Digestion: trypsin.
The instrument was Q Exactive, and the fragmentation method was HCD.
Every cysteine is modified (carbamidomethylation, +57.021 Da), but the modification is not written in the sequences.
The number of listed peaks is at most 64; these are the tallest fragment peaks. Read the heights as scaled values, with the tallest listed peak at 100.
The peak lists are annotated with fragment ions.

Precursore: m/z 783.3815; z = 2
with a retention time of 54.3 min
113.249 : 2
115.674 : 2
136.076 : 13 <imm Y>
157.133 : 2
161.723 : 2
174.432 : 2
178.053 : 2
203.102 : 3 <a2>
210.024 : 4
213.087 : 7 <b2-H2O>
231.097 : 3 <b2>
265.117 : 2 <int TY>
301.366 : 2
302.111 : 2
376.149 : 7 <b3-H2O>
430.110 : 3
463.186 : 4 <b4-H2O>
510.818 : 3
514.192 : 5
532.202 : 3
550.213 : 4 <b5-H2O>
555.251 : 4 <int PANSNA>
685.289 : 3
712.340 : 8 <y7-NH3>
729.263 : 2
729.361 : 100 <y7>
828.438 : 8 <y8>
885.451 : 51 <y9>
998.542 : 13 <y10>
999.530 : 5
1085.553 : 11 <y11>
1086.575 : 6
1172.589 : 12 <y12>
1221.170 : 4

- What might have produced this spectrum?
  ETYSSLGVPANSNAR
Assignment confidence: 99%

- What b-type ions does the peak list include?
  b2.

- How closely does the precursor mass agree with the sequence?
  Referenced to the computed m/z of 783.3814, the error is +0.2 ppm.

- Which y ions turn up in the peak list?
  y7, y8, y9, y10, y11 and y12.

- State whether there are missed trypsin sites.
  No, none.